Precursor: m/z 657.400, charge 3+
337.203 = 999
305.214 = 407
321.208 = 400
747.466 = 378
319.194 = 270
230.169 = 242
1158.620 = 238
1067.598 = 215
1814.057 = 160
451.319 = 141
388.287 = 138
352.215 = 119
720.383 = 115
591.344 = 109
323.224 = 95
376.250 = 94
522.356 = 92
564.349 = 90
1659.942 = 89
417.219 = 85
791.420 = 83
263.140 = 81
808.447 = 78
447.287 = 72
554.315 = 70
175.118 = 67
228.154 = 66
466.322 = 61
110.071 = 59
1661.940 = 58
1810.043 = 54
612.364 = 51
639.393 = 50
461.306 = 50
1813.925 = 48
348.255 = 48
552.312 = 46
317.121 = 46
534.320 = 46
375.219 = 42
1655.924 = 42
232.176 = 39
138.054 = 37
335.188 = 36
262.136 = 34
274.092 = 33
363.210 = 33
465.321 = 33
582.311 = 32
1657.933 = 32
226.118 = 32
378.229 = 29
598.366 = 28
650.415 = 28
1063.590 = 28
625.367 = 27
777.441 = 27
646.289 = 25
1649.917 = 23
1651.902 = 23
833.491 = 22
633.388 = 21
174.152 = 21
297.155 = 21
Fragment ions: 451.32 [y1 +K[TMTpro]] | 522.36 [y2 +A] | 650.42 [y3 +Q] | 747.47 [y4 +P] | 376.25 [b1 +[TMTpro]-A] | 447.29 [b2 +A] | 534.32 [b3 +S] | 591.34 [b4 +G] | 720.38 [b5 +E] | 791.42 [b6 +A] | 612.36 [b7^2 +K[TMTpro]] | 633.39 [y3-NH3] | 348.26 [a1] | 297.16 [internal PQA] | 305.21 [intact tag]
Possible sequences: {"[TMTpro]-AASGEAK[TMTpro]PQAK[TMTpro]": "99%"}
Modifications: a TMTpro tag on the N-terminus, a TMTpro tag on K7 and a TMTpro tag on K11; Matched intensity: 27%; Bond coverage: 10 of 10; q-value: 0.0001; Protein: Histone H1.2 (H1-2, P15864); Precursor neutral mass: 1969.178 Da; Order not fixed by the main ion series: none

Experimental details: Species sampled: Mus musculus. The sample: material: chondrocytes; extract: total protein (unenriched); fraction: 10. The protein sample was treated with trypsin for digestion. Spectra from Orbitrap Fusion Lumos.